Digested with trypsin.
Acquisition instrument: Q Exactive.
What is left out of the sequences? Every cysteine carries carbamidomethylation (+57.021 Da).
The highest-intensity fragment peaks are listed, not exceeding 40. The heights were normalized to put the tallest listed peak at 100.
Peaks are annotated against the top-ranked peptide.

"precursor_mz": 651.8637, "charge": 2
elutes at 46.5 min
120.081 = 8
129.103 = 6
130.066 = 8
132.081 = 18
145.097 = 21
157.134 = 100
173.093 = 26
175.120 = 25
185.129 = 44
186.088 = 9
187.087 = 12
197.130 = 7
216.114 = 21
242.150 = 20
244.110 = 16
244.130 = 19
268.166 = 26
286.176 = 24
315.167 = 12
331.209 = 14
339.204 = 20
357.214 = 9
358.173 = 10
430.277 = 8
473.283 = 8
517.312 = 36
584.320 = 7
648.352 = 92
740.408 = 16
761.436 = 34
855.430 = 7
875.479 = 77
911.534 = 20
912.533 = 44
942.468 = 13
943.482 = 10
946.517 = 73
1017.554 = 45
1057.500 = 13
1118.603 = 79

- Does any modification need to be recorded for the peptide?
  The answer is no.

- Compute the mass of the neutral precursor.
  Computed: 1301.713 Da. Method: (m/z − 1.00728) × 2.

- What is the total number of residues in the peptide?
  The peptide is 13 residues long.

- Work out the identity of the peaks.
  * 145.097 = int. TA-CO
* 157.134 = a2
* 173.093 = int. TA
* 175.120 = y1
* 185.129 = b2
* 186.088 = int. AN
* 244.130 = int. TAA
* 268.166 = b3-H2O
* 286.176 = b3
* 331.209 = y3
* 339.204 = b4-H2O
* 357.214 = b4
* 358.173 = int. TAAN
* 430.277 = y4
* 517.312 = y5
* 648.352 = y6
* 761.436 = y7
* 875.479 = y8
* 946.517 = y9
* 1017.554 = y10
* 1118.603 = y11

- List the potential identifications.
  AITAANIMSVGVR - confident, 99%